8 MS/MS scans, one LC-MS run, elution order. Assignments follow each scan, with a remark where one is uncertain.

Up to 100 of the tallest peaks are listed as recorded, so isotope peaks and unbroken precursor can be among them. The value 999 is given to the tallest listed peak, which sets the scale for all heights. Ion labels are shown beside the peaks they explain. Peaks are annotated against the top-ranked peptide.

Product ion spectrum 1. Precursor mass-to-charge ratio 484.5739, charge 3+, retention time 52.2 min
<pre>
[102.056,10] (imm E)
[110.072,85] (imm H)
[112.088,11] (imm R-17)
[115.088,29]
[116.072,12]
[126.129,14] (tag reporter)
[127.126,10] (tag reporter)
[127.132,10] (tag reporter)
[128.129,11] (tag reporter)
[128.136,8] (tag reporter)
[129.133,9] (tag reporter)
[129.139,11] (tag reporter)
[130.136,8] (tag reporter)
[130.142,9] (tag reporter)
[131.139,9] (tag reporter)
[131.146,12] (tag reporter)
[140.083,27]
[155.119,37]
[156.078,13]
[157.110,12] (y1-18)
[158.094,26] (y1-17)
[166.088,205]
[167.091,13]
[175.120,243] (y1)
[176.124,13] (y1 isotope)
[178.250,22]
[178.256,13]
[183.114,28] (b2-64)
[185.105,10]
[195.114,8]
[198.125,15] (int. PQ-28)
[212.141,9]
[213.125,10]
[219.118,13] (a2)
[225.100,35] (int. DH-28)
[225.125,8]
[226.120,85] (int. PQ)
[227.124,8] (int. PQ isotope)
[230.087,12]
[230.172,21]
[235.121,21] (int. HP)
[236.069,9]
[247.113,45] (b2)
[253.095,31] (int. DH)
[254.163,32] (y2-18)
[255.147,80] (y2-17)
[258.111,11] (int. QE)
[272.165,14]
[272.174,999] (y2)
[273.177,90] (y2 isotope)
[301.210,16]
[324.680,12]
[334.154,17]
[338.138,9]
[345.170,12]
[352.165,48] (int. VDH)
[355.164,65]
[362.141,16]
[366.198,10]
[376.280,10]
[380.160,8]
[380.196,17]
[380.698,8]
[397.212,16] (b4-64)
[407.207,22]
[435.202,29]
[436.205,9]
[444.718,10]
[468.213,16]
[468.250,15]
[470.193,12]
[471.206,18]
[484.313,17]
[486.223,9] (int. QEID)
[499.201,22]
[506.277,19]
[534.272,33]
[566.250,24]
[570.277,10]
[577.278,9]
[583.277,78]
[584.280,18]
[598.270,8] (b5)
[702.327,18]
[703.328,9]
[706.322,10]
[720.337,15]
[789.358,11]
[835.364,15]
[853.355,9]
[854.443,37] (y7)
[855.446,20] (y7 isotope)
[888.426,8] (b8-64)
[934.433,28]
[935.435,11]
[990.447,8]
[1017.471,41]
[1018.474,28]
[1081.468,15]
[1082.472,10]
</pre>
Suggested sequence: VM[+15.9949]VDHPQEIDPR (prob. 30%)

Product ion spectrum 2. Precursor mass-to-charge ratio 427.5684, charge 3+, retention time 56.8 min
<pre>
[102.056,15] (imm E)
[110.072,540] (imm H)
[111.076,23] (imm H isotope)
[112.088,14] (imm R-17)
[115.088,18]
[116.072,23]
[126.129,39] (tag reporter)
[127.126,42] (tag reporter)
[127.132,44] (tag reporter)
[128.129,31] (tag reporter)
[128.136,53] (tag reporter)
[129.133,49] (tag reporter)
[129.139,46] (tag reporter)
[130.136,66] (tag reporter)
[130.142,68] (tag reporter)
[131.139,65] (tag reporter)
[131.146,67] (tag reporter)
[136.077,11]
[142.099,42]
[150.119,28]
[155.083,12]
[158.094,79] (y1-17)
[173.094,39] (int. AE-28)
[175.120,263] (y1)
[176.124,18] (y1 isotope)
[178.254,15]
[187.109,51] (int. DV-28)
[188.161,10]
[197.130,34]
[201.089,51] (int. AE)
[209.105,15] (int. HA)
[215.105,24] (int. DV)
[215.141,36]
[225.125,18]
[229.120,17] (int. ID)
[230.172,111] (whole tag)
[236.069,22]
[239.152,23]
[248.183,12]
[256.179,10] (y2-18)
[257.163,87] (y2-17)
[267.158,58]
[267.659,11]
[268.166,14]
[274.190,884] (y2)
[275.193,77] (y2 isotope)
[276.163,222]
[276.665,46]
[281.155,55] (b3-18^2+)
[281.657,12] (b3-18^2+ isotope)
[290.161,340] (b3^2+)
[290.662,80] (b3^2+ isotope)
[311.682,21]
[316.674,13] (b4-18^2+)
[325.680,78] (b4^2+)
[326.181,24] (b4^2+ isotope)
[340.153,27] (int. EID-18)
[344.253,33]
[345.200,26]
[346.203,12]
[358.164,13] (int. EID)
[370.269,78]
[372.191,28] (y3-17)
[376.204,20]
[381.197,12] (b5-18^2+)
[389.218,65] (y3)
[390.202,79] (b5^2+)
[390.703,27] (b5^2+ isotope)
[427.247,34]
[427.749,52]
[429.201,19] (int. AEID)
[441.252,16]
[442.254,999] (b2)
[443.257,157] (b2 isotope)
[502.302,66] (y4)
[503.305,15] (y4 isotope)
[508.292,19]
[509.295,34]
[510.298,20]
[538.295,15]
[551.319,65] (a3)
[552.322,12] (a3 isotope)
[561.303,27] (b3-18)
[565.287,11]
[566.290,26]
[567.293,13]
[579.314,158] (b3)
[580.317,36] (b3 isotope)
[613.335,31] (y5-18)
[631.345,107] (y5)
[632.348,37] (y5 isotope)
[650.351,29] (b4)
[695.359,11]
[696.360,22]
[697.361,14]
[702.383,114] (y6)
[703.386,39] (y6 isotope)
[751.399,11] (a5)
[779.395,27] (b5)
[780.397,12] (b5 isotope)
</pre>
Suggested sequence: [+229.1629]-PDHAEIDVR (prob. 99%)
Bonds covered: 7 of 8; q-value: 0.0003; Residues whose order the peaks leave open: P1-D2

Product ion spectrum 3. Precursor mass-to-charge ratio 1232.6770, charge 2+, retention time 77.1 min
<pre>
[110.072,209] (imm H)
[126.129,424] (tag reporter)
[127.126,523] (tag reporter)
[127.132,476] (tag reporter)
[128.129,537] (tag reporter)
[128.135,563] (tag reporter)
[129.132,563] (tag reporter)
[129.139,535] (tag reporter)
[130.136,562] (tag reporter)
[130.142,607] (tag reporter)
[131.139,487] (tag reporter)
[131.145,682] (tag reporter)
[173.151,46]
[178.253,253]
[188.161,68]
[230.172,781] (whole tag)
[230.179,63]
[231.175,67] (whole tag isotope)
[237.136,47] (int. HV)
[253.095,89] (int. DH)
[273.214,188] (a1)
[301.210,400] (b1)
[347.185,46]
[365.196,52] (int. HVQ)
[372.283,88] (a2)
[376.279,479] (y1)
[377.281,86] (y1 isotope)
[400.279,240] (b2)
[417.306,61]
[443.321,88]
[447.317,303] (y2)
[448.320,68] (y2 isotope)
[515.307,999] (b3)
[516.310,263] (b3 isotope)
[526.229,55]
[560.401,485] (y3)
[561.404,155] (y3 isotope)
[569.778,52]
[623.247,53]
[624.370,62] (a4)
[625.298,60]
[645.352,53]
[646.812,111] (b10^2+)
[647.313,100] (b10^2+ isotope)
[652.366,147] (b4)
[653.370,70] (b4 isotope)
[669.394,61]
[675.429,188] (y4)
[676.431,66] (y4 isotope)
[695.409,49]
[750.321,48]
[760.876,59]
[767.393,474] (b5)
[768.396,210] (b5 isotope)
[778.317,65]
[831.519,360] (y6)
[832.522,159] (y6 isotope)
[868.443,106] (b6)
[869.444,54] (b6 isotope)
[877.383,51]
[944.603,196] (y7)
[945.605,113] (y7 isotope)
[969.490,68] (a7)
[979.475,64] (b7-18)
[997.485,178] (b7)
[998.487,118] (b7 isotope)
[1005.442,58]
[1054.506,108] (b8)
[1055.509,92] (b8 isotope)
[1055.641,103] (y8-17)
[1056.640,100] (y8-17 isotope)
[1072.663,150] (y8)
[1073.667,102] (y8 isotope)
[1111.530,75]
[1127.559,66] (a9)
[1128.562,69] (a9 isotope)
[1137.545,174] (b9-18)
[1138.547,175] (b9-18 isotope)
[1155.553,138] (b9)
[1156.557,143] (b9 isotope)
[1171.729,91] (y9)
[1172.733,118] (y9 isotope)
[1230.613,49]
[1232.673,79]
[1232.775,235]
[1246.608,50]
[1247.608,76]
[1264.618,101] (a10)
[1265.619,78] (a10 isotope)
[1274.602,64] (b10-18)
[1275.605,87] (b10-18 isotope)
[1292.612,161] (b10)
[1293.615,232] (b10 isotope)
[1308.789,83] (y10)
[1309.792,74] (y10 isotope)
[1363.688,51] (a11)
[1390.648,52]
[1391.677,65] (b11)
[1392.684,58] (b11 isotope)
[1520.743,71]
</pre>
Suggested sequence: [+229.1629]-AVDHDTEGTHVQIGVDLAK[+229.1629] via the M+1 peak (prob. 99%)
Bonds covered: 17 of 18; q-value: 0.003; Residues whose order the peaks leave open: G14-V15

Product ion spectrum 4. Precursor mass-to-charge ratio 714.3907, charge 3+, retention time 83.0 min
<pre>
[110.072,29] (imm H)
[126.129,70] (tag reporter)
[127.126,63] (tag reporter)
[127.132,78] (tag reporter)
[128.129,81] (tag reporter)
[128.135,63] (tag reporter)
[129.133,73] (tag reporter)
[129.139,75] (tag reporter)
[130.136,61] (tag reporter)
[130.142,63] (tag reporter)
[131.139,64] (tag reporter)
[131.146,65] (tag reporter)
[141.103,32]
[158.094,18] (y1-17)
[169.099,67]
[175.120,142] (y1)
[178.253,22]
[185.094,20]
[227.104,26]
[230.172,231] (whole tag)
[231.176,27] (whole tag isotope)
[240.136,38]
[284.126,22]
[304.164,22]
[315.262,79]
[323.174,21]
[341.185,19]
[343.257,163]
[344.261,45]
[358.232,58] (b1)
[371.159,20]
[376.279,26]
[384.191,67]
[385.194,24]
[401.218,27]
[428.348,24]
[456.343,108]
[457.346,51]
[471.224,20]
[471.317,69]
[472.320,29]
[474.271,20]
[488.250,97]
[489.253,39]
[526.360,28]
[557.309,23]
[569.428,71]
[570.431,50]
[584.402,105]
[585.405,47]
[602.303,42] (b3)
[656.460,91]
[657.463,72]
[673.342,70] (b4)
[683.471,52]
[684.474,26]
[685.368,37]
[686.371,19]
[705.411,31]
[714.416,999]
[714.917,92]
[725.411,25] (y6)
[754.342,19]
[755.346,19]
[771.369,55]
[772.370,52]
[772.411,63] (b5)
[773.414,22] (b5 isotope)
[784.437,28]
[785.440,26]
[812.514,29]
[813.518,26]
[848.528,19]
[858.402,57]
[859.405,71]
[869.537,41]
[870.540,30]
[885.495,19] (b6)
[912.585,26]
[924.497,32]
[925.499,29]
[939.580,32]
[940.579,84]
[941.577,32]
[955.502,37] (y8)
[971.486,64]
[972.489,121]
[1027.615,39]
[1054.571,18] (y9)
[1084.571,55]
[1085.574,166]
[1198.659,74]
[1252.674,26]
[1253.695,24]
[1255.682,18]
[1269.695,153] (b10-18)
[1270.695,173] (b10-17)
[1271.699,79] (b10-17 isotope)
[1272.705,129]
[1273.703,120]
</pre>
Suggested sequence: [+229.1629]-QEDAVITTVTEHNSVLR (prob. 99%)
Bonds covered: 9 of 16; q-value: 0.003; Residues whose order the peaks leave open: E2-D3, T10-E11, H12-L16

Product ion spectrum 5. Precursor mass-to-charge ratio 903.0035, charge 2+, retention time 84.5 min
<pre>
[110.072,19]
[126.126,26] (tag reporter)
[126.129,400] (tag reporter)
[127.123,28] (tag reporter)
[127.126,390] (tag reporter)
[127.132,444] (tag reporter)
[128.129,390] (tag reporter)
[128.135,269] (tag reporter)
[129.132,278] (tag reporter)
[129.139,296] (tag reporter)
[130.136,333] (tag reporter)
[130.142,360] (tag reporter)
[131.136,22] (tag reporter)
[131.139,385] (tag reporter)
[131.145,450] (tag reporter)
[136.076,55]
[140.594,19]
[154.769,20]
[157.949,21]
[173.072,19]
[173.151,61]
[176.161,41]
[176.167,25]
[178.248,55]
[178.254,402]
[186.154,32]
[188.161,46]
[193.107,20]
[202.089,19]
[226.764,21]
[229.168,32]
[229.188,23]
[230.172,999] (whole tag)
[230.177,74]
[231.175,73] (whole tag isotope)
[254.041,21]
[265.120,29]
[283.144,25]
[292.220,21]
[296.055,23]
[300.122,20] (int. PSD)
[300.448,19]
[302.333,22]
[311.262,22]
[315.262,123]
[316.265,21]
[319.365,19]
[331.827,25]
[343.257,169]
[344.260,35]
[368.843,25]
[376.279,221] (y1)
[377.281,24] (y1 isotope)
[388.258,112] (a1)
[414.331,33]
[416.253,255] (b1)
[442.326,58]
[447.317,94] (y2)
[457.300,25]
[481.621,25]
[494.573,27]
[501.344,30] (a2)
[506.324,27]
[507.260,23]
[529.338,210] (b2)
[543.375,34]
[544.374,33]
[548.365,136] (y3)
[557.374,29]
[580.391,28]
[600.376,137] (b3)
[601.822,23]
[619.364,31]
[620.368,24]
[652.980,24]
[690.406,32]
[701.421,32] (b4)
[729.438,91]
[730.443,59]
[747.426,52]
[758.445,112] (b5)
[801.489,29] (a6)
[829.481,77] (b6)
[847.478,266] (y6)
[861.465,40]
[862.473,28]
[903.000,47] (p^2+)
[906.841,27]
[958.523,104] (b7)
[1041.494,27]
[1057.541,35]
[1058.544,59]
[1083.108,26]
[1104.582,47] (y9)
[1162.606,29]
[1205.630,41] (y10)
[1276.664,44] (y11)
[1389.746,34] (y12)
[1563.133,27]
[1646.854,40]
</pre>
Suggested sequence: [+229.1629]-WLATGAQ[+0.9840]PSDTAK[+229.1629] (prob. 99%)
Bonds covered: 10 of 12; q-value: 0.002; Residues whose order the peaks leave open: P8-D10

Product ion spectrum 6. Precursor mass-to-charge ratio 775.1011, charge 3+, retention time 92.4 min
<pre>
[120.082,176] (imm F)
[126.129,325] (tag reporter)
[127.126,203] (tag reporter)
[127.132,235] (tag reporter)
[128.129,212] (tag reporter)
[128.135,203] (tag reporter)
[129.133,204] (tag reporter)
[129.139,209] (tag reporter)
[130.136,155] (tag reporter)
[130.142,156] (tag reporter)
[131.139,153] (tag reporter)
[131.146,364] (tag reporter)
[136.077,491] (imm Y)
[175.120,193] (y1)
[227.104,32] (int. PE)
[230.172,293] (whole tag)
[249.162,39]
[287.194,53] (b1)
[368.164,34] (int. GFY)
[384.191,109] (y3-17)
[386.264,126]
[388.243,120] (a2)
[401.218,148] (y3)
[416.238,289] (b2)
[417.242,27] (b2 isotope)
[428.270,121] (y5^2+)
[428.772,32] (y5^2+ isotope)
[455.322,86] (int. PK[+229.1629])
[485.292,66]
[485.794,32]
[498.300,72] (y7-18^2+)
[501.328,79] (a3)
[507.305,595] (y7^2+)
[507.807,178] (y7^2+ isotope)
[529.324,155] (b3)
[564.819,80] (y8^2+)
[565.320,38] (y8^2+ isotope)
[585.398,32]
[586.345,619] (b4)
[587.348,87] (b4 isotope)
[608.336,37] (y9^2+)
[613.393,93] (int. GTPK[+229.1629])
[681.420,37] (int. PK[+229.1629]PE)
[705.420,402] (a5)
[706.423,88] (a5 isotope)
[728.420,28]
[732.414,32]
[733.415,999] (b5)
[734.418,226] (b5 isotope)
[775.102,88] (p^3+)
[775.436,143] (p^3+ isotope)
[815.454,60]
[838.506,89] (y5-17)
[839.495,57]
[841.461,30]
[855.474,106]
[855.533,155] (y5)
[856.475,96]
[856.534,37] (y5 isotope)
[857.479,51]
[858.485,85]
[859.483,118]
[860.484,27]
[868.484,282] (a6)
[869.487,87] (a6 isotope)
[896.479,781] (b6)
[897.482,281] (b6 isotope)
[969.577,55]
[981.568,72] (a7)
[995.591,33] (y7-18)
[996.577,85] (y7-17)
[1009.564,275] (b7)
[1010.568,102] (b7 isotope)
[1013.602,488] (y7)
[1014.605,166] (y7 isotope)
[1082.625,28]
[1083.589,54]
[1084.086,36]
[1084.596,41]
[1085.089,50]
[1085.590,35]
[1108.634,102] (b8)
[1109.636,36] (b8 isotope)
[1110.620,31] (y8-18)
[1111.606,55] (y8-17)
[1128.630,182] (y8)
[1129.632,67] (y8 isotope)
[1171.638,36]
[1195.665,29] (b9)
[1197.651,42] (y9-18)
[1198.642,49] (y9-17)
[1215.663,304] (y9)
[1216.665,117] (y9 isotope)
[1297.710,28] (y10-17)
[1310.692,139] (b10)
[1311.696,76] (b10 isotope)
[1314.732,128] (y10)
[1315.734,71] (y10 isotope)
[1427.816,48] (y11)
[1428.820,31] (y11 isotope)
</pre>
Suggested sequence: [+229.1629]-GELGFYIVSN[+0.9840]GTPK[+229.1629]PER (prob. 99%)
Bonds covered: 13 of 16; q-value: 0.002; Residues whose order the peaks leave open: G11-T12, P13-K14, P15-E16

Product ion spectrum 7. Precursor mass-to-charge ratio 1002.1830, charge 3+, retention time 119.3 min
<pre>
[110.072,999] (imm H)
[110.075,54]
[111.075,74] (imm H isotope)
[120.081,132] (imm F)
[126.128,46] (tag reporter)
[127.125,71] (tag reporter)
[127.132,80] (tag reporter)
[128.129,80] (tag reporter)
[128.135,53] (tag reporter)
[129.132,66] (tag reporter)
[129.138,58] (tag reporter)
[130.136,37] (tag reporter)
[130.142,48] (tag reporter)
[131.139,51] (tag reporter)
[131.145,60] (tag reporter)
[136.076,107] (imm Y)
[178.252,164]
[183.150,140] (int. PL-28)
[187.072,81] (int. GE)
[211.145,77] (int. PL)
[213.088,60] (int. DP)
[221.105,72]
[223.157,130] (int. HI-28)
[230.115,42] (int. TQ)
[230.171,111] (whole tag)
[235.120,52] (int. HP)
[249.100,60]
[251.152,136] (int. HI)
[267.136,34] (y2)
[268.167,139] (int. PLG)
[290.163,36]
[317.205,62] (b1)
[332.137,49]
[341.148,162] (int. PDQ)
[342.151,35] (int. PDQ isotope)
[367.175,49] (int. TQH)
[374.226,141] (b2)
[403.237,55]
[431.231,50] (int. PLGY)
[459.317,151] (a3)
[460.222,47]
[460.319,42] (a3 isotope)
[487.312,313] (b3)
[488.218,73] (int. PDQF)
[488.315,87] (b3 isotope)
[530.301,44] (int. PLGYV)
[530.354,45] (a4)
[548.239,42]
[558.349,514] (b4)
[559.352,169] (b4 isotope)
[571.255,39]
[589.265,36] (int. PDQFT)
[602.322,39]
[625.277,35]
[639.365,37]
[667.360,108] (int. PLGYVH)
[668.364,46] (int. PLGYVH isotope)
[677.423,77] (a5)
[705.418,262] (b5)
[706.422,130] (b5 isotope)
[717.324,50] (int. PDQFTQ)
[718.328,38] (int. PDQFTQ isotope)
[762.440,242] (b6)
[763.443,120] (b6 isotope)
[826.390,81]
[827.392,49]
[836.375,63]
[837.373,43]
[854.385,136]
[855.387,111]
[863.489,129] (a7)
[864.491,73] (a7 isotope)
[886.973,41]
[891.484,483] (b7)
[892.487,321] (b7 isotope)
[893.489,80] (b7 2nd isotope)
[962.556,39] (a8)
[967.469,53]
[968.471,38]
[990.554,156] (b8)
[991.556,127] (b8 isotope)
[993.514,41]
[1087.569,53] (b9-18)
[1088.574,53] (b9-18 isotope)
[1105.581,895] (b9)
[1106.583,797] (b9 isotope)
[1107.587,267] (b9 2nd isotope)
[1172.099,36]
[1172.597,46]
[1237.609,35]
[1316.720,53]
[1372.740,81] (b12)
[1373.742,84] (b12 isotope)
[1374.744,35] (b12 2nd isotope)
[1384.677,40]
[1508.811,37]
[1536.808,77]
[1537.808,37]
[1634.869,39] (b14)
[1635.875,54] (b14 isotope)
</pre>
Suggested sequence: [+229.1629]-SGIAFGEVDPLGYVHPDQFTQHITF (prob. 99%)
Bonds covered: 12 of 24; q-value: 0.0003; Residues whose order the peaks leave open: P10-G12, Y13-V14, H15-I23, T24-F25

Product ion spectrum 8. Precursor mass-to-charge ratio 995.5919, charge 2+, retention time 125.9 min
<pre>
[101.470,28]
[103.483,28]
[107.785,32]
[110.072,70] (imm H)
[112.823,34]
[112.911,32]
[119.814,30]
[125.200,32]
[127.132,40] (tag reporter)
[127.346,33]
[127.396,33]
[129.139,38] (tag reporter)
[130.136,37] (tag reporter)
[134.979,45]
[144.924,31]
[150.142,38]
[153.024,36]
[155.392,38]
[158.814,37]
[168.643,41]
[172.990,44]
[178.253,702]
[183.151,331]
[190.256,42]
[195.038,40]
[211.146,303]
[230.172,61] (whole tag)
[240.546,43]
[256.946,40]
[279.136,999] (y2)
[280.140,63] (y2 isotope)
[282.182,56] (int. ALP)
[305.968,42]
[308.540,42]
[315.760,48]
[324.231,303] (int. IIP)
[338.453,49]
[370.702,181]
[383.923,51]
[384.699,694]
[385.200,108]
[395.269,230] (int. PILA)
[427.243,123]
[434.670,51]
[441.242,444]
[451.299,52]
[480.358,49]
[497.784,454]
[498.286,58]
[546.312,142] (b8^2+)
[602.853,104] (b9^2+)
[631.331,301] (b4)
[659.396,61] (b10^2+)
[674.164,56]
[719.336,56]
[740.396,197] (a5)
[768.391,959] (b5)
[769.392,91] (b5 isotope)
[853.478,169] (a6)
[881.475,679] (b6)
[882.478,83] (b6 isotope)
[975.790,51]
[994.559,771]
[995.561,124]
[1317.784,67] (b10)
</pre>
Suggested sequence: [+229.1629]-AESNHIIPILALPLPY (prob. 75%)

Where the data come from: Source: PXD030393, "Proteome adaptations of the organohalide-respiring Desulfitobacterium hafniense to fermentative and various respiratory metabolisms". Sample: Desulfitobacterium hafniense DCB-2. Enzymatic digestion was performed using trypsin. Instrument and fragmentation method: Orbitrap Fusion Lumos, HCD.